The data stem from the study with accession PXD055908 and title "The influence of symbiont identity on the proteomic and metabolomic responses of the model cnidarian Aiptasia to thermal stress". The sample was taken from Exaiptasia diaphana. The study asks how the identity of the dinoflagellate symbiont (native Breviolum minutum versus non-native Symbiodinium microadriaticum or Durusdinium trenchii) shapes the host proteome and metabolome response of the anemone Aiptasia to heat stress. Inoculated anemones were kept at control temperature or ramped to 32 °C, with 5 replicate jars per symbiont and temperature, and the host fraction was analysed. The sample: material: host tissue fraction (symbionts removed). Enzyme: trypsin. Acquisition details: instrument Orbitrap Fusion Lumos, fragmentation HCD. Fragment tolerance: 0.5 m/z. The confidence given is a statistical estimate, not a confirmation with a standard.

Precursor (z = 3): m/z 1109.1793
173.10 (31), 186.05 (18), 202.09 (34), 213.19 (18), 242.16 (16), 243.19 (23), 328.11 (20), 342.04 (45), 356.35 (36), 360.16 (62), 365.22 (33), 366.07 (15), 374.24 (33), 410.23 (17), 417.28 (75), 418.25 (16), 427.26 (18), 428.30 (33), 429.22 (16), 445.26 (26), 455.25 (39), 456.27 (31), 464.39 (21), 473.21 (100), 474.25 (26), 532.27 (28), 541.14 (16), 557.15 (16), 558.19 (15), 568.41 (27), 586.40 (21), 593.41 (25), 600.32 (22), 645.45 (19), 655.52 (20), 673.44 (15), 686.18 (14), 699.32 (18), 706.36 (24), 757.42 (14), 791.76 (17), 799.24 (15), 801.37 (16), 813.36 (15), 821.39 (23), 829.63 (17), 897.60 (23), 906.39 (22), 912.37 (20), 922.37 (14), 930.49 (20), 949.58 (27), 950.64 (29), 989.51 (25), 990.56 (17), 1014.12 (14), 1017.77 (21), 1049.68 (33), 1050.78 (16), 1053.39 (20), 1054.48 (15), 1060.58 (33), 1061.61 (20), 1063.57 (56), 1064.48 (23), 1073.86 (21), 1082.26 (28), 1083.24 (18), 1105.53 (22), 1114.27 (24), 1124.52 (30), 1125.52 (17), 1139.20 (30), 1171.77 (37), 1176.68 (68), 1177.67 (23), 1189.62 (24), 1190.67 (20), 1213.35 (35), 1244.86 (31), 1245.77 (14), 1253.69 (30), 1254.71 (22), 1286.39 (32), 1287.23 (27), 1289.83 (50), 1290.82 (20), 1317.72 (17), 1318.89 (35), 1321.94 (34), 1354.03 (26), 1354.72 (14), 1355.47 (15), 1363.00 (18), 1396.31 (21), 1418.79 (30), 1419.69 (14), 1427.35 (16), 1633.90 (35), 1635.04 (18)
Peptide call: ATSNVFAM(+15.99)FDQAQIQEFKEAFNM(+15.99)IDQNR, probability 99%
Calculated mass: 3324.5180 Da; Precursor error: -0.6 ppm; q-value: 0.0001; Measured neutral mass: 3324.516 Da
Annotation: 473.21: b5, 417.28: y3, 455.25: b5-H2O, 1049.68: y17++, 374.24: b4, 1244.86: y20++, 173.10: b2, 1124.52: y9, 1253.69: y10, 532.27: y4, 474.25: b5 13C, 1354.03: y22++, 821.39: b8-NH3, 1254.71: y10 13C, 906.39: y7, 1053.39: y8, 645.45: y5, 829.63: y13++, 1125.52: y9 13C, 242.16: b3-H2O, 418.25: y3 13C, 1427.35: y23++, 1054.48: y8 13C, 673.44: b7-H2O, 1014.12: y16++